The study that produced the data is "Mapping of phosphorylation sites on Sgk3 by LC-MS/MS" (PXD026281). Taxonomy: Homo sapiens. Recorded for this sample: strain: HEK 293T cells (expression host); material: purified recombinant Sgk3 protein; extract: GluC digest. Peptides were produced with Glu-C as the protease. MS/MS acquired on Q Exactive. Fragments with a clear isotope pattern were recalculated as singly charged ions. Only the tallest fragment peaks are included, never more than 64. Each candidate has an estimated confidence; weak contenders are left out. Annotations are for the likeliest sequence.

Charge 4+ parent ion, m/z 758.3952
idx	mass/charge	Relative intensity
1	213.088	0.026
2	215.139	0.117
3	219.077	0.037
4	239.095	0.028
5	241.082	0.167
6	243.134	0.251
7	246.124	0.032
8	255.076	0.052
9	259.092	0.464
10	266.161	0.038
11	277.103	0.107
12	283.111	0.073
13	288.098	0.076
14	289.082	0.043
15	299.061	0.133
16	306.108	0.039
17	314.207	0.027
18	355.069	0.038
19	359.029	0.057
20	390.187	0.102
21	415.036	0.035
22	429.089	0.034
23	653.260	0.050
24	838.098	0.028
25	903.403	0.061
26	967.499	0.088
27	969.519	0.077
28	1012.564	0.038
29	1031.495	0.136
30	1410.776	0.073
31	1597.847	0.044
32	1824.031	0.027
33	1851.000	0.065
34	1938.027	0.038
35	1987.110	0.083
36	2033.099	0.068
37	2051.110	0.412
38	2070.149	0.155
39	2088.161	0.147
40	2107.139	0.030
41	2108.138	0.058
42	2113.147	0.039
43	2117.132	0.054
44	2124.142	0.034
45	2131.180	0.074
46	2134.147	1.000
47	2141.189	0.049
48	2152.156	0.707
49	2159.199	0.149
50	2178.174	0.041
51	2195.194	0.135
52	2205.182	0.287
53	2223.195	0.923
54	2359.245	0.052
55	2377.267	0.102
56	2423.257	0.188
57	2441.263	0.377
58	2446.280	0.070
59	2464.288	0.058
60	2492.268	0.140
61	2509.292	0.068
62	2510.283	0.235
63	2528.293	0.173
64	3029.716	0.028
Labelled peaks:
LT internal: 215.139
LE internal: 243.134
y(2)-H2O: 259.092
HK internal: 266.161
y(2): 277.103
a(2): 283.111
W[Dioxidation]S-H2O internal: 288.098
W[Dioxidation]S internal: 306.108
LSL internal: 314.207
y(3): 390.187
b(5): 653.260
b(7): 903.403
b(8)-CH4SO: 967.499
b(17)²⁺: 969.519
b(8): 1031.495
b(13): 1597.847
b(16): 1851.000
b(17): 1938.027
b(18)-CH4SO: 1987.110
b(18)-H2O: 2033.099
b(18): 2051.110
b(19)-CH4SO: 2088.161
b(19)-H2O: 2134.147
b(19): 2152.156
b(20)-CH4SO: 2159.199
a(20): 2195.194
b(20)-H2O: 2205.182
b(20): 2223.195
b(21)-CH4SO: 2377.267
b(21)-H2O: 2423.257
b(21): 2441.263
b(22)-CH4SO: 2464.288
b(22)-H2O: 2510.283
b(22): 2528.293
Possible sequences:
  M[Oxidation]YDNILHKPLSLRPGVSLTAW[Dioxidation]SILEE, probability 80%
Precursor neutral mass: 3029.552 Da